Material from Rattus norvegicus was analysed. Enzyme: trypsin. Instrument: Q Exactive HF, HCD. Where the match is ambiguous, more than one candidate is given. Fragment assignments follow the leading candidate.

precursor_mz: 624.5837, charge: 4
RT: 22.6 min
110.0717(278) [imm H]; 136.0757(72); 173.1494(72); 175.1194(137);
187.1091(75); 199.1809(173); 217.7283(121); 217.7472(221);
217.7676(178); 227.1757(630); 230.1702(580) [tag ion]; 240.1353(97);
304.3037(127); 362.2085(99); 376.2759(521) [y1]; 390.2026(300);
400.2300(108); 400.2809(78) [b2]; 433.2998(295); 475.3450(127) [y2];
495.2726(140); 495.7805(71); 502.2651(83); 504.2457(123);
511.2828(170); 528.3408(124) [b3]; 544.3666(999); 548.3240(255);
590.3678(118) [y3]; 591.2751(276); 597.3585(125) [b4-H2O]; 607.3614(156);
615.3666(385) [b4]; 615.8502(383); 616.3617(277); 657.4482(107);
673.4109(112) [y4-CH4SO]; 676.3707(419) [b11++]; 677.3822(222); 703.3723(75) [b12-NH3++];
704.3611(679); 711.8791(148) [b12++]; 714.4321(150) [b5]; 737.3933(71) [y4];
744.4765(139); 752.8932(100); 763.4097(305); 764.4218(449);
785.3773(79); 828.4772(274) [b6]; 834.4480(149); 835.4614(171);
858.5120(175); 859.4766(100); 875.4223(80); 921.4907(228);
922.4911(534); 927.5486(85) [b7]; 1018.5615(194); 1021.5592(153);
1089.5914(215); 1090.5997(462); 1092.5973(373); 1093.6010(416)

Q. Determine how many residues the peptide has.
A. Residue count: 19.

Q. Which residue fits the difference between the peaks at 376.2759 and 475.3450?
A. Taking the difference yields 99.0691, in agreement with valine (V), residue mass 99.0684.

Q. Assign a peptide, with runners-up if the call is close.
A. (tmt)-AVQSVNVTHDAAHAQM(ox)DVK(tmt) [0.99]

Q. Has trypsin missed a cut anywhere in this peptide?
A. Count: 0.